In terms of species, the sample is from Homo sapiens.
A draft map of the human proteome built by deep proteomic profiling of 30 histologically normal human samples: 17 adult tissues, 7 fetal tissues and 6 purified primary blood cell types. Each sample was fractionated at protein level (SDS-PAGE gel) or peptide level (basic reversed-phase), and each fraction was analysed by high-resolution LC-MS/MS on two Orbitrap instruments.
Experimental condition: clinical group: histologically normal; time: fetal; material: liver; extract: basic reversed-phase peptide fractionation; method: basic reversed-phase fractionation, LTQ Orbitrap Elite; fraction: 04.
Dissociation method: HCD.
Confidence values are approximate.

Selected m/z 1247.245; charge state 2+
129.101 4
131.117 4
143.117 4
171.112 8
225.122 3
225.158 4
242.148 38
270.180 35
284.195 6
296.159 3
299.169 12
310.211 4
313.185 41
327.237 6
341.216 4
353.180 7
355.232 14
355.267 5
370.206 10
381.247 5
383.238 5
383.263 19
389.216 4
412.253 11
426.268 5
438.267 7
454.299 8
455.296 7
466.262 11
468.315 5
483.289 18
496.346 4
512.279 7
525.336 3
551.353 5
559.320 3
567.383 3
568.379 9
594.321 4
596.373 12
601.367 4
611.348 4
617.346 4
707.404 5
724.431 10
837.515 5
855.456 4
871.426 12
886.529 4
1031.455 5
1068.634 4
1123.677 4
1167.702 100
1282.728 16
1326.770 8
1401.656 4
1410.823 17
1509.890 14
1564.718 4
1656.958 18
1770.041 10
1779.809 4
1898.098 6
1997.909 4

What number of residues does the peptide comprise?
A total of 23 residues.

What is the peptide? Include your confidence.
LQALGLQLFVKDPALRLPTVTTV
Conf.: very strong

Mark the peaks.
143.117 internal-LG-CO, 171.112 internal-LG, 225.122 b2-NH3, 242.148 b2, 284.195 internal-LGL, 296.159 b3-NH3, 299.169 internal-GLQ, 313.185 b3, 355.232 internal-LQL, 370.206 internal-QALG, 389.216 internal-QLF, 412.253 internal-LGLQ, 426.268 b4, 455.296 a5, 466.262 b5-NH3, 483.289 b5, 568.379 a6, 596.373 b6, 617.346 y6, 707.404 b7-NH3, 724.431 b7, 837.515 b8, 886.529 y8, 1167.702 y11, 1282.728 y12, 1326.770 b12, 1410.823 y13, 1509.890 y14, 1656.958 y15, 1770.041 y16, 1898.098 y17

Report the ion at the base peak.
m/z 1167.702 is due to y11, that is, the last 11 residues (PALRLPTVTTV), charge 1+.

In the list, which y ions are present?
y6, y8, y11, y12, y13, y14, y15, y16 and y17.

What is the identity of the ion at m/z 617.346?
The peak at m/z 617.346 belongs to y6, i.e. the last 6 residues (PTVTTV), charge 1+.

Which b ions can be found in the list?
b2, b3, b4, b5, b6, b7, b8 and b12.